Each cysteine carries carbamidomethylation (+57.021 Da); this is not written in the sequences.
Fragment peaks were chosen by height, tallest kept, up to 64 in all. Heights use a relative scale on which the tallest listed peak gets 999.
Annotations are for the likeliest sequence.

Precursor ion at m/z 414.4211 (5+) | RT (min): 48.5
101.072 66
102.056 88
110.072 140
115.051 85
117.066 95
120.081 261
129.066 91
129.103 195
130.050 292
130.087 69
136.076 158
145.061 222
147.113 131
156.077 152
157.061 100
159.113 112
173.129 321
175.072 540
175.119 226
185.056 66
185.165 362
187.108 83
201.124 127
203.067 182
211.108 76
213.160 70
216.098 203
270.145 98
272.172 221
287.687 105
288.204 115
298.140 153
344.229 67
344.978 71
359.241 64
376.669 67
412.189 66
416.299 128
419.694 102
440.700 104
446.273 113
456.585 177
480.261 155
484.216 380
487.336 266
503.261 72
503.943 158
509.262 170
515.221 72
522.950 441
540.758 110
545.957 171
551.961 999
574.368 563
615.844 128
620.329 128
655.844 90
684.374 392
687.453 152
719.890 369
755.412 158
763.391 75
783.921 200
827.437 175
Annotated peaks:
m/z 147.113: y1
m/z 416.299: y3
m/z 487.336: y4
m/z 574.368: y5
m/z 287.687: y5^2
m/z 687.453: y6
m/z 344.229: y6^2
m/z 615.844: y10^2
m/z 684.374: y11^2
m/z 456.585: y11^3
m/z 719.890: y12^2
m/z 480.261: y12^3
m/z 755.412: y13^2
m/z 503.943: y13^3
m/z 783.921: y14^2
m/z 522.950: y14^3
m/z 827.437: y15^2
m/z 551.961: y15^3
m/z 203.067: b2
m/z 129.103: y1-H2O
m/z 130.087: y1-NH3
m/z 185.056: b2-H2O
m/z 298.140: b3-H2O
m/z 175.072: a2
m/z 101.072: internal-GA-CO
m/z 117.066: internal-SG-CO
m/z 129.066: internal-GA
m/z 145.061: internal-SG
m/z 159.113: internal-VS-CO
m/z 173.129: internal-SL-CO
m/z 185.165: internal-LV-CO
m/z 187.108: internal-VS
m/z 201.124: internal-SL
m/z 213.160: internal-LV
m/z 216.098: internal-SGA
m/z 102.056: E immonium
m/z 110.072: H immonium
Peptide matches:
  DSLVSGAAHREEELSALRK (very strong, 99%)
Mods: none
Molecular formula: C86H146N28O31
Calculated mass: 2067.0709 Da
Explained intensity: 69%
Cleavages seen: 12 of 18
Protein: Huntingtin-interacting protein 1 (HIP1, O00291)
Taxon: Homo sapiens
Order not fixed by the main ion series: D1-S2, L3-V4, R10-E13, L17-R18

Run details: The sample is from Homo sapiens. Sample details: material: kidney tissue; method: LC-MS/MS, Q Exactive HF. Enzymatic digestion was performed using trypsin. The experiment used HCD for fragmentation.